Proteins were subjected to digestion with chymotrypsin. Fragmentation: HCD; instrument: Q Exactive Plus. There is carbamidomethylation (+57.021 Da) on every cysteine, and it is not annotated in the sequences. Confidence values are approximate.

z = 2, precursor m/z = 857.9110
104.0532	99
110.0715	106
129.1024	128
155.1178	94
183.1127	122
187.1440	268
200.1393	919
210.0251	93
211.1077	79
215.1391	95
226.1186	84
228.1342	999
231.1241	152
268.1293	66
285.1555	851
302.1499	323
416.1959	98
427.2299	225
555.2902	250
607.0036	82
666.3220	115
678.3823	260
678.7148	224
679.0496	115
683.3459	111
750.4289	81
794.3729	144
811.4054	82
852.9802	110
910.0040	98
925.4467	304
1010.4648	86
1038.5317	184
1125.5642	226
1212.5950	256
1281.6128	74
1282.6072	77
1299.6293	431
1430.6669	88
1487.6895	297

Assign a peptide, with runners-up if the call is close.
NLGMSSSLNQQGAHSAL, very high, 99%

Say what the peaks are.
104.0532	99 [imm. M]
110.0715	106 [imm. H]
129.1024	128 [unassigned]
155.1178	94 [unassigned]
183.1127	122 [unassigned]
187.1440	268 [unassigned]
200.1393	919 [a(2)]
210.0251	93 [unassigned]
211.1077	79 [b(2)-NH3]
215.1391	95 [unassigned]
226.1186	84 [unassigned]
228.1342	999 [b(2)]
231.1241	152 [unassigned]
268.1293	66 [b(3)-NH3]
285.1555	851 [b(3)]
302.1499	323 [unassigned]
416.1959	98 [b(4)]
427.2299	225 [y(4)]
555.2902	250 [y(6)]
607.0036	82 [unassigned]
666.3220	115 [y(7)-NH3]
678.3823	260 [unassigned]
678.7148	224 [unassigned]
679.0496	115 [unassigned]
683.3459	111 [y(7)]
750.4289	81 [unassigned]
794.3729	144 [y(8)-NH3]
811.4054	82 [y(8)]
852.9802	110 [unassigned]
910.0040	98 [unassigned]
925.4467	304 [y(9)]
1010.4648	86 [unassigned]
1038.5317	184 [y(10)]
1125.5642	226 [y(11)]
1212.5950	256 [y(12)]
1281.6128	74 [y(13)-H2O]
1282.6072	77 [y(13)-NH3]
1299.6293	431 [y(13)]
1430.6669	88 [y(14)]
1487.6895	297 [y(15)]

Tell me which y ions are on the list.
y4, y6, y7, y8, y9, y10, y11, y12, y13, y14 and y15.

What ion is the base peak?
The peak at m/z 228.1342 belongs to b(2), i.e. the first 2 residues (NL), charge 1+.